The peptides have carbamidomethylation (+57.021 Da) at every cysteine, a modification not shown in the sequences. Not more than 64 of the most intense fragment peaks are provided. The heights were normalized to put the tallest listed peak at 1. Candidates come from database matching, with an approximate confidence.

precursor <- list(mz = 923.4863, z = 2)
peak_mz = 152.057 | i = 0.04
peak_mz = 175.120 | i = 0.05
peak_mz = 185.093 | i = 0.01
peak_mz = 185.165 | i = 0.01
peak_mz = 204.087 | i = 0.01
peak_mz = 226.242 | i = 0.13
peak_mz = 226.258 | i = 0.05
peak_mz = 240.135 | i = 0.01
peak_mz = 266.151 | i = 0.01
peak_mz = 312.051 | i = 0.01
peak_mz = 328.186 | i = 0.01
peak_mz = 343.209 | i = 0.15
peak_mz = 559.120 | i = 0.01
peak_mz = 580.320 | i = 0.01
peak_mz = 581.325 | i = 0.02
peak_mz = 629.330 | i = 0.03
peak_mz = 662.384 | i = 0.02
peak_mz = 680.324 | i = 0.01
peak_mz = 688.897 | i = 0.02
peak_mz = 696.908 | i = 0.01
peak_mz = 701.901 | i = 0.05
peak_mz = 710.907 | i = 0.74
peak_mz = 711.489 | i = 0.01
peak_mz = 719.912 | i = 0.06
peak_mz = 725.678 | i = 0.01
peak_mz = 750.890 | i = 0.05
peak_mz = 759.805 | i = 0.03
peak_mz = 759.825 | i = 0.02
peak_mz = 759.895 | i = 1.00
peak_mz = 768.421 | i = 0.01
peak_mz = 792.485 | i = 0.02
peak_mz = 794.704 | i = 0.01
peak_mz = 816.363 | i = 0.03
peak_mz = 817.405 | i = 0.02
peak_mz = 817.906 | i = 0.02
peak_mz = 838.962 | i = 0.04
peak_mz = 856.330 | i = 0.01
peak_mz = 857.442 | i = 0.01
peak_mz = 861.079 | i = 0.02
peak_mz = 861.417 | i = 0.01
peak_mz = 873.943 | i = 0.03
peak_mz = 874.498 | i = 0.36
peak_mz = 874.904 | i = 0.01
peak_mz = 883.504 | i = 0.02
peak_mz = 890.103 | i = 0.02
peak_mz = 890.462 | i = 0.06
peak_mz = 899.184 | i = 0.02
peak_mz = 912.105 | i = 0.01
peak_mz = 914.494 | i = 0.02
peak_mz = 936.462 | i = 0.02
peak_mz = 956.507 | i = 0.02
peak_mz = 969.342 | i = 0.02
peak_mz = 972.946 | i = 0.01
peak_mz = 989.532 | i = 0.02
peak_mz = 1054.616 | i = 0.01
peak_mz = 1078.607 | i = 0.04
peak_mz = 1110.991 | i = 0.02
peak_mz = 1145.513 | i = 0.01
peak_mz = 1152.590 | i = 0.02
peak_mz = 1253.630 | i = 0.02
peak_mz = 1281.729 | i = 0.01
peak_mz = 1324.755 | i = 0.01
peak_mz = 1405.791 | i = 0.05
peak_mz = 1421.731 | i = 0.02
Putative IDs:
- VLDPPATYVPIRT[+79.9663]PAR (confidence 99%)
Modified residues: phosphorylation on T13
Intensity explained: 76%
Bond coverage: 11 of 15
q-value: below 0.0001
Residues whose order the peaks leave open: P5-A6, P10-I11, R12-T13, P14-A15
Ions assigned:
peak_mz = 152.057 | i = 0.04 | label = ?
peak_mz = 175.120 | i = 0.05 | label = y1
peak_mz = 185.093 | i = 0.01 | label = ?
peak_mz = 185.165 | i = 0.01 | label = a2
peak_mz = 204.087 | i = 0.01 | label = ?
peak_mz = 226.242 | i = 0.13 | label = ?
peak_mz = 226.258 | i = 0.05 | label = ?
peak_mz = 240.135 | i = 0.01 | label = ?
peak_mz = 266.151 | i = 0.01 | label = int PPA
peak_mz = 312.051 | i = 0.01 | label = ?
peak_mz = 328.186 | i = 0.01 | label = b3
peak_mz = 343.209 | i = 0.15 | label = y3
peak_mz = 559.120 | i = 0.01 | label = ?
peak_mz = 580.320 | i = 0.01 | label = ?
peak_mz = 581.325 | i = 0.02 | label = ?
peak_mz = 629.330 | i = 0.03 | label = int PPATYV
peak_mz = 662.384 | i = 0.02 | label = y12-H3PO4²⁺
peak_mz = 680.324 | i = 0.01 | label = y5
peak_mz = 688.897 | i = 0.02 | label = ?
peak_mz = 696.908 | i = 0.01 | label = ?
peak_mz = 701.901 | i = 0.05 | label = ?
peak_mz = 710.907 | i = 0.74 | label = y13-H3PO4²⁺
peak_mz = 711.489 | i = 0.01 | label = ?
peak_mz = 719.912 | i = 0.06 | label = ?
peak_mz = 725.678 | i = 0.01 | label = ?
peak_mz = 750.890 | i = 0.05 | label = y13-H2O²⁺
peak_mz = 759.805 | i = 0.03 | label = ?
peak_mz = 759.825 | i = 0.02 | label = ?
peak_mz = 759.895 | i = 1.00 | label = y13²⁺
peak_mz = 768.421 | i = 0.01 | label = y14-H3PO4²⁺
peak_mz = 792.485 | i = 0.02 | label = y7-H3PO4
peak_mz = 794.704 | i = 0.01 | label = ?
peak_mz = 816.363 | i = 0.03 | label = ?
peak_mz = 817.405 | i = 0.02 | label = y14²⁺
peak_mz = 817.906 | i = 0.02 | label = y14²⁺ iso1
peak_mz = 838.962 | i = 0.04 | label = ?
peak_mz = 856.330 | i = 0.01 | label = ?
peak_mz = 857.442 | i = 0.01 | label = b8
peak_mz = 861.079 | i = 0.02 | label = ?
peak_mz = 861.417 | i = 0.01 | label = ?
peak_mz = 873.943 | i = 0.03 | label = y15²⁺
peak_mz = 874.498 | i = 0.36 | label = p-H3PO4²⁺
peak_mz = 874.904 | i = 0.01 | label = ?
peak_mz = 883.504 | i = 0.02 | label = ?
peak_mz = 890.103 | i = 0.02 | label = ?
peak_mz = 890.462 | i = 0.06 | label = y7
peak_mz = 899.184 | i = 0.02 | label = ?
peak_mz = 912.105 | i = 0.01 | label = ?
peak_mz = 914.494 | i = 0.02 | label = ?
peak_mz = 936.462 | i = 0.02 | label = ?
peak_mz = 956.507 | i = 0.02 | label = b9
peak_mz = 969.342 | i = 0.02 | label = ?
peak_mz = 972.946 | i = 0.01 | label = ?
peak_mz = 989.532 | i = 0.02 | label = y8
peak_mz = 1054.616 | i = 0.01 | label = y9-H3PO4
peak_mz = 1078.607 | i = 0.04 | label = ?
peak_mz = 1110.991 | i = 0.02 | label = ?
peak_mz = 1145.513 | i = 0.01 | label = ?
peak_mz = 1152.590 | i = 0.02 | label = y9
peak_mz = 1253.630 | i = 0.02 | label = y10
peak_mz = 1281.729 | i = 0.01 | label = ?
peak_mz = 1324.755 | i = 0.01 | label = ?
peak_mz = 1405.791 | i = 0.05 | label = b13-H3PO4
peak_mz = 1421.731 | i = 0.02 | label = y12

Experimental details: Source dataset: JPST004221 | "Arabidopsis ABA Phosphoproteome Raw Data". The sample comes from Arabidopsis thaliana. Enzyme: trypsin. MS instrument: Q Exactive | fragmentation: HCD.